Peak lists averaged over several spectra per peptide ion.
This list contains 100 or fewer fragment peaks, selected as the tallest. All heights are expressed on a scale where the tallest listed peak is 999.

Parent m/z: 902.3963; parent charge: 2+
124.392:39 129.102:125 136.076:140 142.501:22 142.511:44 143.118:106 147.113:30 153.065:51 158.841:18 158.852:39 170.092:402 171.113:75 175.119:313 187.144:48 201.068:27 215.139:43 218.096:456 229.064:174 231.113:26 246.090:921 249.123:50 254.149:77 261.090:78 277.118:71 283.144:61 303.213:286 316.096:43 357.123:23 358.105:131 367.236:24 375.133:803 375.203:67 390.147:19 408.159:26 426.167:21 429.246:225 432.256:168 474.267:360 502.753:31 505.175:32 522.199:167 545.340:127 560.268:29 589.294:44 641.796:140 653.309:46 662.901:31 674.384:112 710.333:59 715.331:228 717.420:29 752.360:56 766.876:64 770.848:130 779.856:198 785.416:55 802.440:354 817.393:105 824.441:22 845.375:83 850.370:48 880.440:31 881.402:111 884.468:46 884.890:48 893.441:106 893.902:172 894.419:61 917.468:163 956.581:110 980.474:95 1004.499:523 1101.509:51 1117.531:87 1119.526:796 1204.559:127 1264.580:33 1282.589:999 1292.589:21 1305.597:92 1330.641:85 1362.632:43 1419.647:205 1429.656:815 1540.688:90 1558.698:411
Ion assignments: [(175.12, "y1 +R"), (303.21, "y2 +K"), (432.26, "y3 +E"), (545.34, "y4 +I"), (674.38, "y5 +E"), (802.44, "y6 +Q"), (917.47, "y7 +D"), (1004.50, "y8 +S"), (502.75, "y8++"), (1119.53, "y9 +D"), (560.27, "y9++"), (1282.59, "y10 +Y"), (641.80, "y10++"), (1429.66, "y11 +F"), (715.33, "y11++"), (1558.70, "y12 +E"), (779.86, "y12++"), (845.38, "y13++ +M"), (246.09, "b2 +NM"), (375.13, "b3 +E"), (522.20, "b4 +F"), (785.42, "y6-NH3"), (1101.51, "y9-H2O"), (1264.58, "y10-H2O"), (1540.69, "y12-H2O"), (770.85, "y12-H2O++"), (229.06, "b2-NH3"), (357.12, "b3-H2O"), (358.11, "b3-NH3"), (505.18, "b4-NH3"), (218.10, "a2"), (249.12, "int. EF-CO"), (261.09, "int. ME"), (277.12, "int. EF"), (390.15, "int. MEF-H2O"), (408.16, "int. MEF"), (426.17, "int. FYD"), (136.08, "imm Y")]
Peptide matches:
1. NMEFYDSDQEIEKR (confidence 99%)
PTMs: none
Molecular formula: C76H114N20O29S
Calculated monoisotopic mass: 1802.7781 Da
Share of listed intensity explained: 70%
Order not fixed by the main ion series: none

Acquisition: Species: Escherichia coli. Peptide fragmentation: HCD.